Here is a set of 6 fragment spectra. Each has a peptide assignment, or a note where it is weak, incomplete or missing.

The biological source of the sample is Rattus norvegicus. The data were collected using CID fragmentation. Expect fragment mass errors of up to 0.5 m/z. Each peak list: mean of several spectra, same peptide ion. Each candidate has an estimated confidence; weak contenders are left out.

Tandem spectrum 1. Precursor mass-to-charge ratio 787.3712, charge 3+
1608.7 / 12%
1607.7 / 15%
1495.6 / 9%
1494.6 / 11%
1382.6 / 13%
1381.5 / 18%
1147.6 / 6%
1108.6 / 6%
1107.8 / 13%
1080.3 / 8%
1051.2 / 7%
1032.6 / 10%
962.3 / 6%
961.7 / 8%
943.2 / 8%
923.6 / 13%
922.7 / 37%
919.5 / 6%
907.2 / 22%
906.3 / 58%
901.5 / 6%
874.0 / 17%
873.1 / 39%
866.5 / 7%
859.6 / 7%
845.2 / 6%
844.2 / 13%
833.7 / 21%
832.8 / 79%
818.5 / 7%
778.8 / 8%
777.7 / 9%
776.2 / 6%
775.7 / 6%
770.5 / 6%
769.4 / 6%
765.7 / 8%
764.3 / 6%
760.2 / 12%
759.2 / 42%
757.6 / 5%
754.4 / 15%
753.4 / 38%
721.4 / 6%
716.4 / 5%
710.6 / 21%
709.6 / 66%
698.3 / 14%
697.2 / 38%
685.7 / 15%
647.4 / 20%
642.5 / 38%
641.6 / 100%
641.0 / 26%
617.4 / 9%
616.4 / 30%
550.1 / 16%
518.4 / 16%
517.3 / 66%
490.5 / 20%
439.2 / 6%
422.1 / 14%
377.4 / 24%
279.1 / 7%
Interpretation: C[Pyro-carbamidomethyl]YDQFFVHWDLLHVPC[Carbamidomethyl]LK
Assignment confidence: 99%
Annotated peaks: {"a2": 279.1, "y6^2": 377.4, "b3": 422.1, "y8^2": 490.5, "y4": 517.3, "y4 iso1": 518.4, "b4": 550.1, "y5": 616.4, "y5 iso1": 617.4, "y10^2": 641.0, "y16^3": 685.7, "b5": 697.2, "b5 iso1": 698.3, "y11^2": 709.6, "y6": 753.4, "y6 iso1": 754.4, "y12^2": 759.2, "y13^2": 832.8, "b6": 844.2, "b6 iso1": 845.2, "y7": 866.5, "b13^2": 873.1, "y14^2": 906.3, "b14^2": 922.7, "b7": 943.2, "b16^2": 1051.2, "b8": 1080.3, "b17^2": 1107.8, "b10": 1381.5, "b10 iso1": 1382.6, "b11": 1494.6, "b11 iso1": 1495.6, "b12": 1607.7, "b12 iso1": 1608.7}

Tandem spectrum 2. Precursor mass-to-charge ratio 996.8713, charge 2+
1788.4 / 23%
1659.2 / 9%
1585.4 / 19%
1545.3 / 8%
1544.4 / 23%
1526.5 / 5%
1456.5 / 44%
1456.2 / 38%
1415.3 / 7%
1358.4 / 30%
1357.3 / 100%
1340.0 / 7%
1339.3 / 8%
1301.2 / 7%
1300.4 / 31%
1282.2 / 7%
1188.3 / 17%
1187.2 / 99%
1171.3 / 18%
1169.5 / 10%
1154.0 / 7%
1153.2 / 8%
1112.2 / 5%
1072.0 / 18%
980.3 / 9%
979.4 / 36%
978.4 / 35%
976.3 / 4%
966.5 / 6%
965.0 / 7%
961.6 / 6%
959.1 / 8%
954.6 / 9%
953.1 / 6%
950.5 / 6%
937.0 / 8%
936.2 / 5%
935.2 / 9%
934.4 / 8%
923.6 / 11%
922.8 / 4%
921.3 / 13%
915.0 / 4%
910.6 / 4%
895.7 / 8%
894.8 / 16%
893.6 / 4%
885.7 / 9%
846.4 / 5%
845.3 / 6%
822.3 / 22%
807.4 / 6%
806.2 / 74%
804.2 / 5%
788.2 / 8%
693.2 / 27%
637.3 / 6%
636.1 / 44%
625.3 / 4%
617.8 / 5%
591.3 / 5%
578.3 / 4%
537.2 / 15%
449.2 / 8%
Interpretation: DYEEVGIDSYEDEDEGE
Assignment confidence: 99%
Annotated peaks: {"y4": 449.2, "b4": 537.2, "b5": 636.1, "b6 or y6": 693.2, "b7-H2O": 788.2, "y7-H2O": 804.2, "b7": 806.2, "y7": 822.3, "b8": 921.3, "y9": 1072.0, "b10-H2O": 1153.2, "b10-H2O iso1": 1154.0, "b10": 1171.3, "y10": 1187.2, "y10 iso1": 1188.3, "y11 or b11": 1300.4, "y12-H2O": 1339.3, "y12": 1357.3, "y12 iso1": 1358.4, "b12": 1415.3, "y13": 1456.5, "b13-H2O": 1526.5, "b13": 1544.4, "b13 iso1": 1545.3, "y14": 1585.4, "b14": 1659.2, "b15": 1788.4}

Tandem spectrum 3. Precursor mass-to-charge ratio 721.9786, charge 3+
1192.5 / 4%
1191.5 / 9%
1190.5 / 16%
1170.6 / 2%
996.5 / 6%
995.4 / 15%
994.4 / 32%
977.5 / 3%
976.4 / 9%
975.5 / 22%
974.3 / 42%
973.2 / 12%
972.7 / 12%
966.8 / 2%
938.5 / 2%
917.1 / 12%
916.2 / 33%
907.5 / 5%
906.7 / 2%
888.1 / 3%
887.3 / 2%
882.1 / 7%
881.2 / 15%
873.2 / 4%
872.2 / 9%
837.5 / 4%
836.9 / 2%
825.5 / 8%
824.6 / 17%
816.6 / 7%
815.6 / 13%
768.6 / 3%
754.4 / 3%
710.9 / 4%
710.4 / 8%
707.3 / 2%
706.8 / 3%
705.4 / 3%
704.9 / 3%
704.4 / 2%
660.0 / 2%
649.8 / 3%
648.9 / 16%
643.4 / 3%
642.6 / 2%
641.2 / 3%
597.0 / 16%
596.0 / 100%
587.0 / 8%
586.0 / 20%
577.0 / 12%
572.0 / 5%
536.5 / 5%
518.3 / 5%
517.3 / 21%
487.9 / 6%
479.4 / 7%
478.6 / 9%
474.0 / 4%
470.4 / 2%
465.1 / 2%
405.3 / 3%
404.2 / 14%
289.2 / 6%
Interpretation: E[Glu->pyro-Glu]SDHEFDNFSQVTESPTGR
Assignment confidence: 80%
Other candidates: none of these (20%)
Annotated peaks: {"y9^2": 487.9, "y5": 517.3, "y5 iso1": 518.3, "b10^2": 596.0, "b11^2": 660.0, "b14-H2O^2": 815.6, "b14^2": 824.6, "b16^2": 916.2, "y9": 974.3, "b10": 1190.5, "b10 iso1": 1191.5}

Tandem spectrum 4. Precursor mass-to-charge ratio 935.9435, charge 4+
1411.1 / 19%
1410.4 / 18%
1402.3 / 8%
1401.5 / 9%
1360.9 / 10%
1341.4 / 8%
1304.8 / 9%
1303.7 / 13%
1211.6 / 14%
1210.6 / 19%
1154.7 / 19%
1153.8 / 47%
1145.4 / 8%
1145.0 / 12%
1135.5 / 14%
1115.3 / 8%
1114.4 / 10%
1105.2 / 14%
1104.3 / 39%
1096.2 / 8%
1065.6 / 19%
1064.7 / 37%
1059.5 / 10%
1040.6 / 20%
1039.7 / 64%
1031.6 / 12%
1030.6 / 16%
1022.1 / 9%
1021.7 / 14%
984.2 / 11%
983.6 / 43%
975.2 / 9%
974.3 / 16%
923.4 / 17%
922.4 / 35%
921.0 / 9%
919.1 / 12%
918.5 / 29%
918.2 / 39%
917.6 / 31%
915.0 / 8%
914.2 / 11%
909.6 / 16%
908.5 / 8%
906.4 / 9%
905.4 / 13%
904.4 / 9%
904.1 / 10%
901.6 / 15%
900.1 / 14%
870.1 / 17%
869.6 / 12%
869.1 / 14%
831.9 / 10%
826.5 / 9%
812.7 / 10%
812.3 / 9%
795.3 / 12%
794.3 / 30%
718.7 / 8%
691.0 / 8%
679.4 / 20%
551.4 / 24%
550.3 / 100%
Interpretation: EVQQGGPADKAGLENEDIIIEVNGENVQDEPYDR
Assignment confidence: 90%
Annotated peaks: {"y4": 550.3, "y4 iso1": 551.4, "y5": 679.4, "b14^2": 691.0, "y6": 794.3, "y6 iso1": 795.3, "b16^2": 812.7, "b17^2": 870.1, "y7-H2O": 904.4, "y7-NH3": 905.4, "y7-NH3 iso1": 906.4, "b18-H2O^2": 917.6, "y7": 922.4, "y7 iso1": 923.4, "b20^2": 1039.7, "y18^2": 1059.5, "b21^2": 1104.3, "y9": 1135.5, "b22^2": 1153.8, "b23^2": 1210.6, "b25^2 or y11-H2O": 1303.7, "b26^2": 1360.9, "b27^2": 1410.4}

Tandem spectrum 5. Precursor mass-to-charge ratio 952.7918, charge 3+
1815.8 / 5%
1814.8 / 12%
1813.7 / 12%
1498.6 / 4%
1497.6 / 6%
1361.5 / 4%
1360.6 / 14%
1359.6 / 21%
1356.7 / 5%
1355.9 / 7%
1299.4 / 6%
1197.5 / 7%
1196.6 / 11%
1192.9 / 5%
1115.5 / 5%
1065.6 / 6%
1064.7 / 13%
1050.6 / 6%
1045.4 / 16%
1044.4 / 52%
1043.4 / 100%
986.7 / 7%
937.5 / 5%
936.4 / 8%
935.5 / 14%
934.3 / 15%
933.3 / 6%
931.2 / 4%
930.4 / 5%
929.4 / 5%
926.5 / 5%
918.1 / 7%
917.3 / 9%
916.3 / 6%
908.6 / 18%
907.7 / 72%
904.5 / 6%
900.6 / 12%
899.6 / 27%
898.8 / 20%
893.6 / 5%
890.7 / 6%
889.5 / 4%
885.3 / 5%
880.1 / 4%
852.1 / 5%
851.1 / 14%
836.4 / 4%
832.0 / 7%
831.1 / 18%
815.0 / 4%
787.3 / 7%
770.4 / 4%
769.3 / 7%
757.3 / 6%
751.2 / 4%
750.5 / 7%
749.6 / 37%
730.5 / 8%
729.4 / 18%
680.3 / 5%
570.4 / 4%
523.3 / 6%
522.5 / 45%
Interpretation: DTVQALEKPDVYPEDIPGC[Carbamidomethyl]PENELK
Assignment confidence: 99%
Annotated peaks: {"y9^2": 522.5, "b12^2": 680.3, "y6": 729.4, "y6 iso1": 730.5, "y13^2": 749.6, "b7": 757.3, "y14^2": 831.1, "b15^2": 851.1, "b8": 885.3, "y7": 889.5, "b16-H2O^2 or b16-NH3^2": 898.8, "b16^2": 907.7, "y17^2": 986.7, "y9": 1043.4, "y9 iso1": 1044.4, "y18^2": 1050.6, "b19^2": 1064.7, "b11": 1196.6, "b11 iso1": 1197.5, "b24^2": 1355.9, "b12": 1359.6, "b12 iso1": 1360.6, "y13": 1497.6, "y13 iso1": 1498.6, "b16": 1813.7, "b16 iso1": 1814.8}

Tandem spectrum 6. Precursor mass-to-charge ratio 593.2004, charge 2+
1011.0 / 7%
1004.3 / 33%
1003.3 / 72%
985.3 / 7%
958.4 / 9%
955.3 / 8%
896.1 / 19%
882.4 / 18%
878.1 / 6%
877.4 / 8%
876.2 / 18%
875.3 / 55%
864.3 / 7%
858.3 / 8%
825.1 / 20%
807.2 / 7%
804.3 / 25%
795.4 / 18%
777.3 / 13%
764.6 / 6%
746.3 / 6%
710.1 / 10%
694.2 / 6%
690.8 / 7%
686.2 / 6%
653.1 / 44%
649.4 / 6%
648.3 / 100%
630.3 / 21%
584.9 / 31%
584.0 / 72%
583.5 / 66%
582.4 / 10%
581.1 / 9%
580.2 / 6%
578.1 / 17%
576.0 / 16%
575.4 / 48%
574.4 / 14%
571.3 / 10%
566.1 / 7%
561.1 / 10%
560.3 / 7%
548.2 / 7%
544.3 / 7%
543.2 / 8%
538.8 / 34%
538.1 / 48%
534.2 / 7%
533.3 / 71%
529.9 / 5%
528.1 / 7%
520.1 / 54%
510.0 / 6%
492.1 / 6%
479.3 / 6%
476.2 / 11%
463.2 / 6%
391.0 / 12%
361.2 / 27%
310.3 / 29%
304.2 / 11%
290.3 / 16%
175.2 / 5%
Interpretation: C[Pyro-carbamidomethyl]C[Carbamidomethyl]SFDGDADR
Assignment confidence: 99%
Annotated peaks: {"y1": 175.2, "y2": 290.3, "b2": 304.2, "y3": 361.2, "b3": 391.0, "y4": 476.2, "b4-H2O": 520.1, "y5": 533.3, "y5 iso1": 534.2, "b4": 538.1, "prec-H2O^2": 584.0, "y6-H2O": 630.3, "y6": 648.3, "y6 iso1": 649.4, "b5": 653.1, "b6": 710.1, "y7-H2O": 777.3, "y7": 795.4, "b7-H2O": 807.2, "b7": 825.1, "y8-H2O": 864.3, "y8": 882.4, "b8": 896.1}